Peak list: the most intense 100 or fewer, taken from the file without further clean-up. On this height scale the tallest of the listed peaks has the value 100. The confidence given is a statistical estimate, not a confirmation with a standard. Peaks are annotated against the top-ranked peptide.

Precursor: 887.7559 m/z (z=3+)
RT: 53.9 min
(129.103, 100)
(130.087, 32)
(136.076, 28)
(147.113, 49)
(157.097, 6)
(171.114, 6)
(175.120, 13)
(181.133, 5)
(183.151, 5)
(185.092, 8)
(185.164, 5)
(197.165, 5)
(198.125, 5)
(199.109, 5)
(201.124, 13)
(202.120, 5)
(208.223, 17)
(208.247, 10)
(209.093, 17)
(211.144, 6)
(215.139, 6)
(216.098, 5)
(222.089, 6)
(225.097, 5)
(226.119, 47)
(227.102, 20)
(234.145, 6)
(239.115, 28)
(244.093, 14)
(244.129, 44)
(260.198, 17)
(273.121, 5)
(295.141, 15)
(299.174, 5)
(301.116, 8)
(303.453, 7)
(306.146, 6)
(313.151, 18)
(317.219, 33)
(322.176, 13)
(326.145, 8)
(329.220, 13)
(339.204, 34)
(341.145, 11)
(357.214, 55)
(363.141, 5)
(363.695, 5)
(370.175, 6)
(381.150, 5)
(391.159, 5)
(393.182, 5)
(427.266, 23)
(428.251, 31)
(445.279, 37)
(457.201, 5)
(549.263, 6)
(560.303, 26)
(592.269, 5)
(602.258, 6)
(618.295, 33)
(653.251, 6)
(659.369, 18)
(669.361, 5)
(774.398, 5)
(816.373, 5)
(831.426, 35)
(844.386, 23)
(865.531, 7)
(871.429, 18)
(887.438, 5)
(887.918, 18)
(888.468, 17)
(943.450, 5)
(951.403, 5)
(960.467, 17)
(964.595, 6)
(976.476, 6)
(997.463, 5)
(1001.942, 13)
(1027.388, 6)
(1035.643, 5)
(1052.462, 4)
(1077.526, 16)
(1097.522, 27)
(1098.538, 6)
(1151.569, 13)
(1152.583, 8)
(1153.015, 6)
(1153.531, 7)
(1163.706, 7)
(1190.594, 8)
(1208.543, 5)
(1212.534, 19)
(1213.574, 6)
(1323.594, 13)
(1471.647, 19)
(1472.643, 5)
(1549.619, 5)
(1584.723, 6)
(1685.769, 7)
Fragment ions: 147.113 y(1), 260.198 y(2), 317.219 y(3), 445.279 y(4), 560.303 y(5), 659.369 y(6), 774.398 y(7), 831.426 y(8), 960.467 y(9), 1097.522 y(10), 549.263 y(10)++, 1212.534 y(11), 1471.647 y(13), 1584.723 y(14), 1685.769 y(15), 1153.015 y(21)++, 244.129 b(2), 357.214 b(3), 669.361 b(6), 363.695 b(7)++, 976.476 b(9), 1077.526 b(10), 1190.594 b(11), 1001.942 b(18)++, 129.103 y(1)-H2O, 130.087 y(1)-NH3, 427.266 y(4)-H2O, 428.251 y(4)-NH3, 943.450 y(9)-NH3, 1323.594 y(12)-NH3, 1052.462 y(19)-NH3++, 226.119 b(2)-H2O, 227.102 b(2)-NH3, 339.204 b(3)-H2O, 329.220 a(3), 157.097 internal PS-CO, 171.114 internal GL, 183.151 internal LP-CO, 185.092 internal PS, 211.144 internal LP, 215.139 internal TL, 216.098 internal SQ, 244.093 internal QD, 273.121 internal SQG, 295.141 internal PSQ-H2O, 299.174 internal QGL, 301.116 internal DQG, 313.151 internal PSQ, 370.175 internal PSQG, 381.150 internal QDH, 457.201 internal PSQGS, 136.076 imm Y, 1472.643 y(13) isotope
Suggested sequence: KDLPSQGSYTLMQDHEGDVDQGLK - very high
Modified residues: none | Molecular formula: C112H177N31O42S | Theoretical neutral mass: 2660.2388 Da | Precursor mass error: +2.7 ppm | From protein: Microtubule-associated protein (MAPT, A0ABI7XG37) | Residues: 24-47 | Taxon: Felis catus | Precursor neutral mass: 2660.246 Da | Order not fixed by the main ion series: K1-D2, P4-Q6, S8-Y9, M12-Q13

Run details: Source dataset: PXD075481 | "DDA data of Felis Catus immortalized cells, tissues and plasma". The material is from Felis catus. Digestion: trypsin. Instrument used: Q Exactive HF. Fragmentation used: HCD.